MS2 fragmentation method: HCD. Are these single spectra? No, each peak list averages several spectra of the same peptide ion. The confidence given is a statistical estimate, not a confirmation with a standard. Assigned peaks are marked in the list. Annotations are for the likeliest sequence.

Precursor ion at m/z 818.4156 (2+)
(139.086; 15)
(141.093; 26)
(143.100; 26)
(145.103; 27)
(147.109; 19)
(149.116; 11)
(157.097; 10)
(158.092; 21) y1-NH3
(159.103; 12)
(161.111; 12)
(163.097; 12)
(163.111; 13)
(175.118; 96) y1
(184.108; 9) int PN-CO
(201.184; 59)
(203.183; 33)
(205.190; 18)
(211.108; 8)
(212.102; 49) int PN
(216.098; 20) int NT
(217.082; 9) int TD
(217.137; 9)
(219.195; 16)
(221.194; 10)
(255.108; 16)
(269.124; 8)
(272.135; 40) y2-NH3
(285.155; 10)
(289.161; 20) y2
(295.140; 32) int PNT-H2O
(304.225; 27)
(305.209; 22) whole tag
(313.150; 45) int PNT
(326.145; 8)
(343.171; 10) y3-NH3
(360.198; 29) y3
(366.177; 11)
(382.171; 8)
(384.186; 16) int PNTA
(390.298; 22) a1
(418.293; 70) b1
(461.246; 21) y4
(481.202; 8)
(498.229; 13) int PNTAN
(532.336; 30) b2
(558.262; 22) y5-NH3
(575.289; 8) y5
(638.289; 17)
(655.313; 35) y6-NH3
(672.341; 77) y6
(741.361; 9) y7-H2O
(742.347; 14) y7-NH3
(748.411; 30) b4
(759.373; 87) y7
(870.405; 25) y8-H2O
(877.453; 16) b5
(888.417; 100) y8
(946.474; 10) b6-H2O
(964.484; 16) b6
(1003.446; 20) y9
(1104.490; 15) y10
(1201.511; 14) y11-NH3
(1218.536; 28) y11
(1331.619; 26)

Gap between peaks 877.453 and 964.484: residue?
The residue mass of serine (S) is 87.032, which matches the gap of 87.031.

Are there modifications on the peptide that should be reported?
Yes. Modification list: an iTRAQ 8-plex tag on the N-terminus.

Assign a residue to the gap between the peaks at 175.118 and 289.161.
gap=114.043; residue=asparagine (N); residue mass=114.043

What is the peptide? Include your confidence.
(itraq8)-INTDESPNTANR
Probability correct: 99%

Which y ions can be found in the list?
y1, y2, y3, y4, y5, y6, y7, y8, y9, y10 and y11.

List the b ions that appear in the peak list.
b1, b2, b4, b5 and b6.

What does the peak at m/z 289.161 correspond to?
Peak at m/z 289.161, assigned y2: the last 2 residues (NR), charge 1+.

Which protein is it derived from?
Thioredoxin M4, chloroplastic (At3g15360, Q9SEU6), residues 142 to 153.